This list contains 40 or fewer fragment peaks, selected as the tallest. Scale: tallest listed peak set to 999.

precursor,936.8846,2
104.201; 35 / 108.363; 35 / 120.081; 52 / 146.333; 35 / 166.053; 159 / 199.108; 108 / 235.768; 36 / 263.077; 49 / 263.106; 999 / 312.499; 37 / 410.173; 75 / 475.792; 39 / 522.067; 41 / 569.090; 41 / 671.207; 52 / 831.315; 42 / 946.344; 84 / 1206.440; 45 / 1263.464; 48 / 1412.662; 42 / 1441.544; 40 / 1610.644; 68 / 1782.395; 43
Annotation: y1 +M(ox) = 166.053; y2 +P = 263.106; y3 +F = 410.173; b6 = 831.315; b7 +D = 946.344; b9 +PY = 1206.440; b10 +G = 1263.464; b13 +VTF = 1610.644; y2-CH4SO = 199.108; immonium F = 120.081
What it could be:
* FQHC(cam)EEDPYGVTFPM(ox): 99%
PTMs: carbamidomethylation on C4 and oxidation on M15 | Calculated mass: 1871.7495 Da | Bonds covered: 7 of 14 | From protein: GDSL-like lipase (gdslll, Q4A3V3) | Observed mass: 1871.755 Da | Order not shown by the fragments: F1-E6, P8-Y9, V11-T12

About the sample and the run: Species sampled: Physcomitrium patens. Conditions of this sample: material: protonema; treatment: high light; time: 1 h; mixed genotypes: wild type background (plastid roGFP2 sensor line) and gr1 knockout. The digest was prepared with trypsin. How were the spectra acquired? On Q Exactive, using HCD.